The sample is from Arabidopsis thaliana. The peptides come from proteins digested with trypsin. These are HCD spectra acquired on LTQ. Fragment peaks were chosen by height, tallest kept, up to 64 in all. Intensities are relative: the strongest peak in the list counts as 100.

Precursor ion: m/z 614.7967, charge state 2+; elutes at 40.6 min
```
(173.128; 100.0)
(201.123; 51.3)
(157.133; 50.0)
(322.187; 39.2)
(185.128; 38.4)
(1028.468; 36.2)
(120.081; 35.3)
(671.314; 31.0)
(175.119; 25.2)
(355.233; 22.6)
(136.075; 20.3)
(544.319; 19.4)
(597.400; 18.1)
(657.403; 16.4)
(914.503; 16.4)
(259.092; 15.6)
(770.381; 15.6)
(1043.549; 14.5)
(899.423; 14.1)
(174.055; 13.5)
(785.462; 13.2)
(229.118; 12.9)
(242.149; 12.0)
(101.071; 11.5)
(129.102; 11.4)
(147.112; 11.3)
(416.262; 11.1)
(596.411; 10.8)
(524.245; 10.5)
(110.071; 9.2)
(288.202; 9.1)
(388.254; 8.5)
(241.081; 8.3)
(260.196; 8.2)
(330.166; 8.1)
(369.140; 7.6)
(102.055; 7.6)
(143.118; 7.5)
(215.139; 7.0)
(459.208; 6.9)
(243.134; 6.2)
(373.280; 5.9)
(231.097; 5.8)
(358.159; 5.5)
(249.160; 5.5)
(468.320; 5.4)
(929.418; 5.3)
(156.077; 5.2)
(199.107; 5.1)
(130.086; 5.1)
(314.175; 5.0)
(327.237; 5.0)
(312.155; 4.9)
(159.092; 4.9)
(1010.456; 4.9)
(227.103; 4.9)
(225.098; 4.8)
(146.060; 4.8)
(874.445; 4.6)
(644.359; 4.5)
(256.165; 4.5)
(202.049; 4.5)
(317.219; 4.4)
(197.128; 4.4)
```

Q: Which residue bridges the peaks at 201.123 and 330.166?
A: The gap comes to 129.043. The residue that fits is glutamate (E), residue mass 129.043.

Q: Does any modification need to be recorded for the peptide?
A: No.

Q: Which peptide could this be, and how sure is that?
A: TVEEVFSDFR
Chance of being right: 99%
Alternative assignments: none close

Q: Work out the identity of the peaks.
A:
* 102.055 = imm(E)
* 120.081 = imm(F)
* 173.128 = a2+
* 175.119 = y1+
* 201.123 = b2+
* 229.118 = internal VE
* 231.097 = internal EE-CO
* 241.081 = internal EE-H2O
* 259.092 = internal EE
* 312.155 = b3-H2O+
* 322.187 = y2+
* 330.166 = b3+
* 358.159 = internal VEE
* 459.208 = b4+
* 524.245 = y4+
* 671.314 = y5+
* 770.381 = y6+
* 899.423 = y7+
* 1010.456 = y8-H2O+
* 1028.468 = y8+

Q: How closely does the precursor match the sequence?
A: The m/z calculates to 614.7959, so the error is +1.4 ppm.